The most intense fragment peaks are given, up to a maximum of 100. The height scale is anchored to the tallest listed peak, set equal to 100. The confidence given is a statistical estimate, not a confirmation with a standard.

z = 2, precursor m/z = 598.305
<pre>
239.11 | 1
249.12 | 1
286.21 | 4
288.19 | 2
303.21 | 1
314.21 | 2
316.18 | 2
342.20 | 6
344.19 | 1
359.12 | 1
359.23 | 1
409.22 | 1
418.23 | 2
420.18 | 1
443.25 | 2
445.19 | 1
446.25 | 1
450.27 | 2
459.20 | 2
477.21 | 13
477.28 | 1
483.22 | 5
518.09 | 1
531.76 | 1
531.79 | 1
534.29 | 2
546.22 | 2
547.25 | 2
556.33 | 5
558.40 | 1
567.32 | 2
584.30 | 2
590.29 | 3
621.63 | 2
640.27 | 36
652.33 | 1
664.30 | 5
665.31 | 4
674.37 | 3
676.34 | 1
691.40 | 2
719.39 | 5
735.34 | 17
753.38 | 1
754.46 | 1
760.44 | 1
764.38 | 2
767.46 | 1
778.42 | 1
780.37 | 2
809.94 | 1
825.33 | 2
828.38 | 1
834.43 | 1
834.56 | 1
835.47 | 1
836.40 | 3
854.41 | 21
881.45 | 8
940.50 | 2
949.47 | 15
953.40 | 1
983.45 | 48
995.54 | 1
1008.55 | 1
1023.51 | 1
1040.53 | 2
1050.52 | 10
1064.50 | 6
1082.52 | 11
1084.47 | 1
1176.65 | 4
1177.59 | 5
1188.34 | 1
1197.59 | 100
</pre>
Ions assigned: 983.45 [y7]; 640.27 [y5]; 854.41 [y6]; 477.21 [y4]; 1082.52 [y8]; 1064.50 [y8-H2O]; 342.20 [b3]; 483.22 [y7-H2O 2+]; 556.33 [b4]; 719.39 [b5]; 836.40 [y6-H2O]; 443.25 [VEK(hib) internal]; 314.21 [a3]; 459.20 [y4-H2O]; 1040.53 [b8]; 420.18 [y3]; 239.11 [y4 2+]; 1023.51 [b8-NH3]
Candidate sequences:
1) IVEK(hib)YGYTH [strong, 90%]
Modifications: hydroxyisobutyrylation on K4
Formula: C56H82N12O17
Cleavages seen: 7 of 8
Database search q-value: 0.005
Source protein: UMP-CMP kinase (Cmpk1, Q9DBP5)
Organism: Mus musculus
Cleavage: one end was not made by the enzyme
Order taken from the database: Y7-T8

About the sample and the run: The specimen is from Mus musculus. The sample: material: kidney. The digesting enzyme was trypsin. Spectra were acquired on timsTOF Pro. Fragment peaks have been charge-reduced to 1+ wherever their charge could be determined.